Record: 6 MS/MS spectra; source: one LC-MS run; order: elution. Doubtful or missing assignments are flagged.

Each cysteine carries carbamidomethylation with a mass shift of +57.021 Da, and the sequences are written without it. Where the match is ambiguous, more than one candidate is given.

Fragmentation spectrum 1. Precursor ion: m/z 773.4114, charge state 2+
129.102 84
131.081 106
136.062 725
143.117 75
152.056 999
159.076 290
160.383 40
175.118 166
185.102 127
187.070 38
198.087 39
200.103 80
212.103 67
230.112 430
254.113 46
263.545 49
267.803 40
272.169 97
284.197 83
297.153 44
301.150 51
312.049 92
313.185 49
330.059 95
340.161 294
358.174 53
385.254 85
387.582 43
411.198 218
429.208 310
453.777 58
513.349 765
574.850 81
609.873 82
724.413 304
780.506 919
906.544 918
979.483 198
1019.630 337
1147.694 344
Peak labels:
513.349	y4
780.506	y7 +PGL
159.076	b2 +SA
230.112	b3 +A
301.150	b4 +A
358.174	b5 +G
429.208	b6 +A
129.102	y1-18
906.544	y9-98
453.777	y9-98(2+)
1019.630	y10-98
1147.694	y12-98
609.873	y13-98(2+)
212.103	b3-18
340.161	b5-18
411.198	b6-18
131.081	a2
200.103	internal AAG
313.185	internal AGAL
Best candidate: SAAAGALGS[Phospho]PGLPLRK
Confidence: 99%
Could also be: none close
Modifications: phosphorylation on S9; Error: +0.4 ppm; Protein: Liprin-alpha-3 (PPFIA3, O75145); Organism: Homo sapiens; Measured neutral mass: 1544.808 Da

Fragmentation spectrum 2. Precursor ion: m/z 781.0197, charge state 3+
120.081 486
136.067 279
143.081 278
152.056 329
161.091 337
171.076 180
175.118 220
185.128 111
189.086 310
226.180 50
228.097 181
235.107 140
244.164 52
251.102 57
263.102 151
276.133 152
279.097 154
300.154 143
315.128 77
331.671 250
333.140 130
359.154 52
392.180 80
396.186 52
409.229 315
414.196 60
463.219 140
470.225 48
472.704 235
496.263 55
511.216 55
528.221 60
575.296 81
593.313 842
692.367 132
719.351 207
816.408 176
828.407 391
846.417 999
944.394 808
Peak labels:
175.118	y1 +R
409.229	y3 +PH
496.263	y4 +S
593.313	y5 +P
944.394	y8 +PSS[Phospho]
472.704	y8(2+)
189.086	b2 +ST
333.140	b4 +GS
575.296	y5-18
331.671	y6-98(2+)
846.417	y8-98
528.221	y9-17(2+)
171.076	b2-18
228.097	b3-18
315.128	b4-18
414.196	b5-18
161.091	a2
185.128	internal LA
235.107	internal DF-28
251.102	internal DY-28
263.102	internal DF
276.133	internal FQ
279.097	internal DY
300.154	internal ALD
359.154	internal GSVD
392.180	internal DYL
463.219	internal DYLA
120.081	imm F
Best candidate: STGSVDYLALDFQPSS[Phospho]PSPHR
Confidence: 85%
Could also be: none close
Modifications: phosphorylation on S16; Error: -2.2 ppm; Protein: GRB2-associated-binding protein 2 (GAB2, Q9UQC2); Organism: Homo sapiens; Measured neutral mass: 2340.037 Da

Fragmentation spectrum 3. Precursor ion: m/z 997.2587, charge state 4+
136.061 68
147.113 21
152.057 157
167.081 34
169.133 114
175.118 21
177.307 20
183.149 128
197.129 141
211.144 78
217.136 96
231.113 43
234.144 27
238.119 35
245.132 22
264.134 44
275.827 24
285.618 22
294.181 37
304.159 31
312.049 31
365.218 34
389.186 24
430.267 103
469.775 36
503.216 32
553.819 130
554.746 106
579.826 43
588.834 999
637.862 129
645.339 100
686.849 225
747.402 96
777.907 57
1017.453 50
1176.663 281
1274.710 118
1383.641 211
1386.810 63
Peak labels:
147.113	y1 +K
234.144	y2 +S
430.267	y4 +PV
1176.663	y12
588.834	y12(2+)
1386.810	y14 +PL
1017.453	b9
1383.641	b13
579.826	y12-18(2+)
169.133	internal PV-28
183.149	internal PL-28
197.129	internal PV
211.144	internal PL
294.181	internal PVP
365.218	internal PAPV
Best candidate: MEYGPRPADTPPAPS[Phospho]PPPTPAPVPVPLPPSTPAPVPVSK
Confidence: 35%
Could also be: MEYGPRPADTPPAPSPPPT[Phospho]PAPVPVPLPPSTPAPVPVSK, 20%
The site of the modification is ambiguous.
Measured neutral mass: 3985.006 Da

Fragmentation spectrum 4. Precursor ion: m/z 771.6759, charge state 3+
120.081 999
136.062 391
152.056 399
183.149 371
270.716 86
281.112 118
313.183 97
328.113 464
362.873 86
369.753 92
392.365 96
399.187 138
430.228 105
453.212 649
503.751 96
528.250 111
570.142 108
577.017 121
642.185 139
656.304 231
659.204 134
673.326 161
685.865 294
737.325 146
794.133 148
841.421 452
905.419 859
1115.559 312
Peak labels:
737.325	y6
905.419	y8 +PA
453.212	y8(2+)
1115.559	y10 +PL
659.204	b5
430.228	y4-64
673.326	y6-64
841.421	y8-64
642.185	b5-17
328.113	internal PDD
120.081	imm F
Best candidate: QSS[Phospho]FEIPDDVPLPAGWEM[Oxidation]AK
Confidence: 30%
Could also be: QS[Phospho]SFEIPDDVPLPAGWEM[Oxidation]AK, 30%
The site of the modification is ambiguous.
Measured neutral mass: 2312.006 Da

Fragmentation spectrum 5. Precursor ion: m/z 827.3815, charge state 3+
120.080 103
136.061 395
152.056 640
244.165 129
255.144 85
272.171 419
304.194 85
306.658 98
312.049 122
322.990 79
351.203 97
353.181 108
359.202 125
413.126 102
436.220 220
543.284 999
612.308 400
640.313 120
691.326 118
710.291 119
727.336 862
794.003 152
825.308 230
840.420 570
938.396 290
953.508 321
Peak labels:
272.171	y2 +PR
359.202	y3 +S
543.284	y5 +PS
710.291	y6 +S[Phospho]
825.308	y7 +D
938.396	y8 +L
640.313	b6
727.336	b7 +S
255.144	y2-17
612.308	y6-98
306.658	y6-98(2+)
840.420	y8-98
953.508	y9-98
436.220	b5-18
Best candidate: EGPLGWSSDGSLGSVLLDS[Phospho]PSSPR
Confidence: 90%
Could also be: none close
Modifications: phosphorylation on S19; Error: -1.7 ppm; Protein: LIM domain-containing protein 1 (LIMD1, Q9UGP4); Organism: Homo sapiens; Measured neutral mass: 2479.123 Da

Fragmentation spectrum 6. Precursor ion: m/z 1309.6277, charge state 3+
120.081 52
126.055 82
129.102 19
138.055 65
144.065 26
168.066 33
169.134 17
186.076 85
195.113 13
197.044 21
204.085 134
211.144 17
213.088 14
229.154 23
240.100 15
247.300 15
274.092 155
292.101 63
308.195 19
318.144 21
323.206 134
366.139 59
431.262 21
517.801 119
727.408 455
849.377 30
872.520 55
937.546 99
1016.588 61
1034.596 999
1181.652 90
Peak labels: none
Best candidate: no reliable match
Measured neutral mass: 3925.861 Da

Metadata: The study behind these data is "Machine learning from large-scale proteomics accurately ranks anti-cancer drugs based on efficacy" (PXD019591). The sample was prepared from Homo sapiens. Sample conditions: material: cancer cell line. The protease used was trypsin. Recorded on Q Exactive Plus.